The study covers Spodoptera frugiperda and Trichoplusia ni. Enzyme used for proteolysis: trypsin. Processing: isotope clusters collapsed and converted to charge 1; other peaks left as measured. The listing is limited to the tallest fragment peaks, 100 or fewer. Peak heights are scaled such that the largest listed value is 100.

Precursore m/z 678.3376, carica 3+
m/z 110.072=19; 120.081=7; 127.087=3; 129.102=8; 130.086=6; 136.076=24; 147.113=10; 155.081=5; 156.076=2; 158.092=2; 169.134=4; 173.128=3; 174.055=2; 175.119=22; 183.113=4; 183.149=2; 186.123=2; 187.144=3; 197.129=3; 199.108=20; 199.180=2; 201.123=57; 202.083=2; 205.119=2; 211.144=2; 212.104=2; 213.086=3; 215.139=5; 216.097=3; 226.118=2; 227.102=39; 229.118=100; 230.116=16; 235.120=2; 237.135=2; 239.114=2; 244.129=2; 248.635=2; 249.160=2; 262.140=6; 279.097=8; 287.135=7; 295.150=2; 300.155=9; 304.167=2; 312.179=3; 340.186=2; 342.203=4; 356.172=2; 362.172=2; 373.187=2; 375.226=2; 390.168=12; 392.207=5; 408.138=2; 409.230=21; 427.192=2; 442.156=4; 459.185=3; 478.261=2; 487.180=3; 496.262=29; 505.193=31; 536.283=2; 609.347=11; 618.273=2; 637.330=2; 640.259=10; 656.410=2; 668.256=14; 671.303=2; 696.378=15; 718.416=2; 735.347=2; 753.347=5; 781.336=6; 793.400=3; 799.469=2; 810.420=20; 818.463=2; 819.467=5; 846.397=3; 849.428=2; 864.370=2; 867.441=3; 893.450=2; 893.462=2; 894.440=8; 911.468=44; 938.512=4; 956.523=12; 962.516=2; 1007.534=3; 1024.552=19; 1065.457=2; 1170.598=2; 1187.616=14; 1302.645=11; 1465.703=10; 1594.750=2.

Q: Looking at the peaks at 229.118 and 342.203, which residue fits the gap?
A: That is a gap of 113.085, so it matches leucine or isoleucine (L/I) (residue mass 113.084).

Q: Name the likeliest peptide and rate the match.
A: VEIPEYDYITNSISPHR
Match confidence: 99%
Alternative assignments: n/a

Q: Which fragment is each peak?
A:
y1 175.119
y2 312.179
y3 409.230
y3^2 205.119
y4 496.262
y4^2 248.635
y5 609.347
y6 696.378
y7 810.420
y8 911.468
y9 1024.552
y10 1187.616
y11 1302.645
y12 1465.703
y13 1594.750
b2 229.118
b3 342.203
y1-NH3 158.092
y2-NH3 295.150
y3-NH3 392.207
y7-NH3 793.400
y8-H2O 893.462
y8-NH3 894.440
y9-NH3 1007.534
y10-NH3 1170.598
a2 201.123
int(IP-CO) 183.149
int(IT-CO) 187.144
int(IT-H2O) 197.129
int(PE-CO) 199.108
int(NS) 202.083
int(IP) 211.144
int(IT) 215.139
int(TN) 216.097
int(PE) 227.102
int(PH) 235.120
int(YD) 279.097
int(EIP) 340.186
int(PEY) 390.168
int(EYD) 408.138
int(PEYD) 505.193
int(PEYDY) 668.256
int(PEYDYI) 781.336
immonium H 110.072
immonium Y 136.076